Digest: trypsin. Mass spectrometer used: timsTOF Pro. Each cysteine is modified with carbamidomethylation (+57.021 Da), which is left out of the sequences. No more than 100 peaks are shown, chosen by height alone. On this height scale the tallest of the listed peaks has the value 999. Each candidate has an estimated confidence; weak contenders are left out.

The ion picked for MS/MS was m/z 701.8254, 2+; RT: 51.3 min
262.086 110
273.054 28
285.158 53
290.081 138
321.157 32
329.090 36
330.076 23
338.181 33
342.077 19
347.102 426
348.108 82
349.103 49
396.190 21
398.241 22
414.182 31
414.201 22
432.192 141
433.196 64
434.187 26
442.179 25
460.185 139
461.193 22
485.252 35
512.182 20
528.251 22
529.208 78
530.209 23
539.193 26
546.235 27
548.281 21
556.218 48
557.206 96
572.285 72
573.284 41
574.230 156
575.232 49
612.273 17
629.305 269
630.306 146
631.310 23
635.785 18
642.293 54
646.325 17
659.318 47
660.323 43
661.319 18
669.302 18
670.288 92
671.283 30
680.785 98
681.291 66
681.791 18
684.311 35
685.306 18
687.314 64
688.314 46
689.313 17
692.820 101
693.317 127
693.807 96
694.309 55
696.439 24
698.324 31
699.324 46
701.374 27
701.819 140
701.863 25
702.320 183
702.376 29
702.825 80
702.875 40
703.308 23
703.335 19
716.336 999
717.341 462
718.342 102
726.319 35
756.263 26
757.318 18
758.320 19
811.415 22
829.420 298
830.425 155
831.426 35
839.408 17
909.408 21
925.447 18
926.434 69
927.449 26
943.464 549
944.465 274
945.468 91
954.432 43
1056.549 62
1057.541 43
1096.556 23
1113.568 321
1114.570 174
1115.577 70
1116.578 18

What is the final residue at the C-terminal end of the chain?
Arginine (R)

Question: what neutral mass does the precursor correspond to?
In daltons, 1401.636, from (m/z − 1.00728) × 2.

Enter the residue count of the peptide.
The peptide has 12 residues.

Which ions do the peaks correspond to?
338.181 = y2, 485.252 = y3, 572.285 = y4, 629.305 = y5, 716.336 = y6, 829.420 = y7, 943.464 = y8, 1056.549 = y9, 1113.568 = y10, 290.081 = b2, 347.102 = b3, 460.185 = b4, 574.230 = b5, 687.314 = b6, 321.157 = y2-NH3, 612.273 = y5-NH3, 698.324 = y6-H2O, 811.415 = y7-H2O, 925.447 = y8-H2O, 926.434 = y8-NH3, 548.281 = y10-H2O²⁺, 329.090 = b3-H2O, 442.179 = b4-H2O, 556.218 = b5-H2O, 557.206 = b5-NH3, 669.302 = b6-H2O, 670.288 = b6-NH3, 757.318 = b7-NH3, 262.086 = a2, 432.192 = a4, 546.235 = a5, 659.318 = a6, 692.820 = prec-H2O²⁺, 693.317 = prec-NH3²⁺, 285.158 = GLN internal, 398.241 = GLNI internal, 414.201 = EGLN internal, 348.108 = b3 isotope, 433.196 = a4 isotope, 461.193 = b4 isotope, 573.284 = y4 isotope, 575.232 = b5 isotope, 630.306 = y5 isotope, 631.310 = y5 2nd isotope, 688.314 = b6 isotope, 689.313 = b6 2nd isotope, 717.341 = y6 isotope, 718.342 = y6 2nd isotope, 830.425 = y7 isotope, 831.426 = y7 2nd isotope, 944.465 = y8 isotope, 945.468 = y8 2nd isotope, 1114.570 = y10 isotope, 1115.577 = y10 2nd isotope, 1116.578 = y10 3rd isotope

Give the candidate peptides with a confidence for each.
CEGLNISGSFYR, near certain

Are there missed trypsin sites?
None were missed.